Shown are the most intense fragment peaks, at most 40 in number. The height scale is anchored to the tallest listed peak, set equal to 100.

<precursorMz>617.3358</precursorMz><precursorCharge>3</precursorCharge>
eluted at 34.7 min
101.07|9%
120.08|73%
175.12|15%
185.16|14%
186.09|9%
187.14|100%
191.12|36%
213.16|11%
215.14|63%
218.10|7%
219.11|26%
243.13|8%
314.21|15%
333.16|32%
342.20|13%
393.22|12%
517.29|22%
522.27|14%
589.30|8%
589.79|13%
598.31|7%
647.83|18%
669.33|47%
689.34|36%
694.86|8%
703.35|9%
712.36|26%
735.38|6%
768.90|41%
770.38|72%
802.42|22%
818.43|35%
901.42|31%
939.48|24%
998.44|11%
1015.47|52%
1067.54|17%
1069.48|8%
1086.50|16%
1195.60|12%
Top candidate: TLVLEVQQHIGDGWVR
Est. probability: 99%
Monoisotopic mass: 1848.9846 Da; Precursor error: +0.5 ppm; Share of listed intensity explained: 54%; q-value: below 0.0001; Organism: Akkermansia muciniphila; Observed mass: 1848.986 Da; Stretches of unproven order: T1-L2, G11-D12, G13-V15
Fragment assignments: 187.14 = a2, 215.14 = b2, 768.90 = y13++, 689.34 = y6, 818.43 = y14++, 712.36 = y12++, 939.48 = y8, 802.42 = y7, 517.29 = y4, 647.83 = y11++, 1067.54 = y9, 314.21 = b3, 175.12 = y1, 185.16 = internal LV-CO, 589.79 = y10-NH3++, 342.20 = internal VLE, 1195.60 = y10, 213.16 = internal LV, 703.35 = y12-H2O++, 101.07 = immonium Q, 243.13 = internal LE, 589.30 = y10-H2O++, 598.31 = y10++
Looks chimeric with: FANMTFEAFR (2+), giving 219.11 = b2, 333.16 = b3, 393.22 = y3, 522.27 = y4, 669.33 = y5, 770.38 = y6, 901.42 = y7, 1015.47 = y8, 1086.50 = y9

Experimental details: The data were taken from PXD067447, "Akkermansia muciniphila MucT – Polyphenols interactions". Organism: Akkermansia muciniphila ATCC BAA-835. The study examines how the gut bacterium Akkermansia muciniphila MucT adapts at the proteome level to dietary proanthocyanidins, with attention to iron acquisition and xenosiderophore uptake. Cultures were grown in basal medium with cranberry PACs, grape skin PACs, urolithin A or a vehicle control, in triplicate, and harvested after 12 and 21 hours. Conditions of this sample: strain: MucT (ATCC BAA-835); material: cells; medium: basal medium; treatment: vehicle control; time: 21 h. The sample was digested using trypsin. Fragmentation: HCD; instrument: Orbitrap Exploris 480.